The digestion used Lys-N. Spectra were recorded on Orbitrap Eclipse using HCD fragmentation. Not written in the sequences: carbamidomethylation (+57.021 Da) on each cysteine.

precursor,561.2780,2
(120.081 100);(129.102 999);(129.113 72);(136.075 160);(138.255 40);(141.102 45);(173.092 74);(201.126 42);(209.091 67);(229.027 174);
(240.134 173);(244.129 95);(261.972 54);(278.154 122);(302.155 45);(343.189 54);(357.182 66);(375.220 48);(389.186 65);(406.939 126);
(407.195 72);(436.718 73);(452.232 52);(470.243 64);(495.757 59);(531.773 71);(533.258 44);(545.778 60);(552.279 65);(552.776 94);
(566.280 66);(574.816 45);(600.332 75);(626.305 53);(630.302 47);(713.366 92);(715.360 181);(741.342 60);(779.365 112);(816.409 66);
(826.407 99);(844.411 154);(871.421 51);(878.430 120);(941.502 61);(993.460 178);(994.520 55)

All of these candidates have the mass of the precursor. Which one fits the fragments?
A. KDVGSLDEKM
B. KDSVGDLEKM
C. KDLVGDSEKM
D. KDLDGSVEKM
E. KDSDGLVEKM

Candidate A, KDVGSLDEKM. The counts of b and y ions that match are 9 for A, 7 for B, 7 for C, 7 for D and 7 for E.

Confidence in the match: 0.99
Interpreted peaks:
715.360  b7
993.460  y9
844.411  b8
278.154  y2
878.430  y8
779.365  y7
826.407  b8-H2O
244.129  b2
552.776  parent-NH3^2
600.332  b6
407.195  y3
816.409  a8
552.279  parent-H2O^2
389.186  y3-H2O